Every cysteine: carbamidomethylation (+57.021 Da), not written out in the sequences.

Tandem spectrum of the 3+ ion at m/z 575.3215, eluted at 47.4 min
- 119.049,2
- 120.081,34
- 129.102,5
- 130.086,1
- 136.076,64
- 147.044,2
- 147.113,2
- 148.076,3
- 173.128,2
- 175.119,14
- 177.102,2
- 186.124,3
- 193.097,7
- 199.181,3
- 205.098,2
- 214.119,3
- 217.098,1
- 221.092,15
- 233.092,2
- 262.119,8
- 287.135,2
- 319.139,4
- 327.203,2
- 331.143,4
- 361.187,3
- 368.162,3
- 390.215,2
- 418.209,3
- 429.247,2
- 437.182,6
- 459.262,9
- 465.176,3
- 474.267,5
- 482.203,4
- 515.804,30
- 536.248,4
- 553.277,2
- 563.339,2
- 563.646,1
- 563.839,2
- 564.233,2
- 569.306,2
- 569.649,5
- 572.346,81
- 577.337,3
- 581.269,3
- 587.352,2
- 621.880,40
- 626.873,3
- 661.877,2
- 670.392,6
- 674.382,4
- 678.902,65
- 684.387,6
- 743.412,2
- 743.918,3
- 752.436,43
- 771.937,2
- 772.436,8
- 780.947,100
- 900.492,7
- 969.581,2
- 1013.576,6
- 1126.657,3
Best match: YGFNVIISRSLGIER (99%)
Mods: none
Formula: C78H126N22O22
Explained intensity: 91%
Cleavages seen: 11 of 14
Order not fixed by the main ion series: S8-R9, G12-E14
Matched peaks:
- 119.049,2 <unknown>
- 120.081,34 <Imm-F>
- 129.102,5 <unknown>
- 130.086,1 <unknown>
- 136.076,64 <Imm-Y>
- 147.044,2 <unknown>
- 147.113,2 <unknown>
- 148.076,3 <unknown>
- 173.128,2 <unknown>
- 175.119,14 <y1+>
- 177.102,2 <internal-GF-CO>
- 186.124,3 <internal-NV-CO>
- 193.097,7 <a2+>
- 199.181,3 <unknown>
- 205.098,2 <internal-GF>
- 214.119,3 <internal-NV>
- 217.098,1 <unknown>
- 221.092,15 <b2+>
- 233.092,2 <unknown>
- 262.119,8 <internal-FN>
- 287.135,2 <y2-NH3+>
- 319.139,4 <internal-GFN>
- 327.203,2 <internal-NVI>
- 331.143,4 <unknown>
- 361.187,3 <internal-FNV>
- 368.162,3 <b3+>
- 390.215,2 <unknown>
- 418.209,3 <internal-GFNV>
- 429.247,2 <unknown>
- 437.182,6 <unknown>
- 459.262,9 <y8++>
- 465.176,3 <b4-NH3+>
- 474.267,5 <y4+>
- 482.203,4 <b4+>
- 515.804,30 <y9++>
- 536.248,4 <unknown>
- 553.277,2 <a5+>
- 563.339,2 <y10-H2O++>
- 563.646,1 <unknown>
- 563.839,2 <y10-NH3++>
- 564.233,2 <unknown>
- 569.306,2 <b10++>
- 569.649,5 <prec-NH3+++>
- 572.346,81 <y10++>
- 577.337,3 <unknown>
- 581.269,3 <b5+>
- 587.352,2 <y5+>
- 621.880,40 <y11++>
- 626.873,3 <unknown>
- 661.877,2 <unknown>
- 670.392,6 <y12-NH3++>
- 674.382,4 <y6+>
- 678.902,65 <y12++>
- 684.387,6 <unknown>
- 743.412,2 <unknown>
- 743.918,3 <y13-NH3++>
- 752.436,43 <y13++>
- 771.937,2 <y14-H2O++>
- 772.436,8 <y14-NH3++>
- 780.947,100 <y14++>
- 900.492,7 <y8-NH3+>
- 969.581,2 <unknown>
- 1013.576,6 <y9-NH3+>
- 1126.657,3 <y10-NH3+>

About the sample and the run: The sample: run type: standard. Method used for fragmentation: HCD. The peptides are synthetic standards.